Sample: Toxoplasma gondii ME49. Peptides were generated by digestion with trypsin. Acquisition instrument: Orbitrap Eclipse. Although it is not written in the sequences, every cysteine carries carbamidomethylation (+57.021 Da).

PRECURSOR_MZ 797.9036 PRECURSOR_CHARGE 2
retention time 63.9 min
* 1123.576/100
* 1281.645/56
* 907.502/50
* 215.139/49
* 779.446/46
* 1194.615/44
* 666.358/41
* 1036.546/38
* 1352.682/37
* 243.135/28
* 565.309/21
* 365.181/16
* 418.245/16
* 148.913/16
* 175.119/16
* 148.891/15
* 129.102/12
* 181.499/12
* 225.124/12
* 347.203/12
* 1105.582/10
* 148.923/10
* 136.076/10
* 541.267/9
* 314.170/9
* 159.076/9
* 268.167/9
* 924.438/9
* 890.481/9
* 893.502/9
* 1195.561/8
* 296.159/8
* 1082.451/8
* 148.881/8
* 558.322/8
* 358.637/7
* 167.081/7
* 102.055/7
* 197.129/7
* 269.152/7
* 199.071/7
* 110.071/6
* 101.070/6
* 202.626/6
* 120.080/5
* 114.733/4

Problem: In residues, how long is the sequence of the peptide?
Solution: It contains 15 residues.

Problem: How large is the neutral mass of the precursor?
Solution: Result 1593.793 Da; calc: (m/z − 1.00728) × 2.

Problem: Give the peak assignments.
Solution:
175.119 y1+ +R
347.203 y3+ +TA
418.245 y4+ +A
565.309 y5+ +F
666.358 y6+ +T
779.446 y7+ +L
907.502 y8+ +Q
1036.546 y9+ +E
1123.576 y10+ +S
1194.615 y11+ +A
1281.645 y12+ +S
1352.682 y13+ +A
243.135 b2+ +EL
314.170 b3+ +A
890.481 y8-NH3+
225.124 b2-H2O+
296.159 b3-H2O+
541.267 b6-H2O+
102.055 a1+
215.139 a2+
159.076 int AS
101.070 Imm-Q
120.080 Imm-F

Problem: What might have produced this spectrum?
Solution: ELASASEQLTFATAR
Reliability: good, 90%
Lower-ranked matches: n/a

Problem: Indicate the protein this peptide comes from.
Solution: Alpha-glucan water dikinase 1, putative (TGME49_214260, S8G4I1), residues 783 to 797.

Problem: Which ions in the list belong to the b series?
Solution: b2 and b3.

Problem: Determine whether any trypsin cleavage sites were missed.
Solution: Zero missed sites.

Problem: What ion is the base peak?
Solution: The peak at m/z 1123.576 is assigned to y10+, which represents the last 10 residues (SEQLTFATAR), charge 1+.